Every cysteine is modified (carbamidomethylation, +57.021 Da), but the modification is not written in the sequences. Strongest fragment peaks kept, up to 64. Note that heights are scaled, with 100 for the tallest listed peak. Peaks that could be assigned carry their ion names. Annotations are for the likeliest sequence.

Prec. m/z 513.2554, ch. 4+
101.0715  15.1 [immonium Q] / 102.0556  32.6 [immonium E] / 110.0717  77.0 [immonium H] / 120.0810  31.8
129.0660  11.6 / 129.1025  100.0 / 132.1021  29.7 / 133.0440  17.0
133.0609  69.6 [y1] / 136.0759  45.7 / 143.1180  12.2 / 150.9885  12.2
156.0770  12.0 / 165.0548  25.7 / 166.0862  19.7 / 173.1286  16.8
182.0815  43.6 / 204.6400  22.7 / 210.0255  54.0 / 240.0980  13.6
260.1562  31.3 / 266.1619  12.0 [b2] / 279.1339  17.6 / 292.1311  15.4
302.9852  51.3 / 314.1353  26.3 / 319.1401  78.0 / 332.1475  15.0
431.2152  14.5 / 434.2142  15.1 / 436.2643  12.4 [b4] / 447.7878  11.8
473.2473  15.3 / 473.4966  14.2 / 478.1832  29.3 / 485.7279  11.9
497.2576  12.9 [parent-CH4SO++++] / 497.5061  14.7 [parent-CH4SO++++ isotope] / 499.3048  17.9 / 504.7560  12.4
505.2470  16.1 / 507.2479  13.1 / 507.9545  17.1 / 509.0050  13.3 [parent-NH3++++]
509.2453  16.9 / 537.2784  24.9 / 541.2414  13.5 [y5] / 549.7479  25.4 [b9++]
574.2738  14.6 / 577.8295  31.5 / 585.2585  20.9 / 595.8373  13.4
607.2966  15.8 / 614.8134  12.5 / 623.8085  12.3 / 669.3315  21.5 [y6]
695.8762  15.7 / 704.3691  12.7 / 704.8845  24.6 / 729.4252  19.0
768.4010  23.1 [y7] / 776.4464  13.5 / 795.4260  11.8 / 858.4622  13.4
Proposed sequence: HKGIQEEM[+15.9949]EALVKDHGVN
Confidence: 98%
Error: -1.2 ppm
Matched intensity: 23%
Protein's organism: Homo sapiens

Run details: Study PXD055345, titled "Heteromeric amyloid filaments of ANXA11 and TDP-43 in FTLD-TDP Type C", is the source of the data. The sample comes from Homo sapiens. Conditions of this sample: material: prefrontal cortex, sarkosyl-insoluble filament extract; clinical group: FTLD-TDP type C; extract: sarkosyl-insoluble, chymotrypsin digest; fraction: 4. Digestion was done with chymotrypsin. Instrument = Q Exactive Plus; fragmentation = HCD.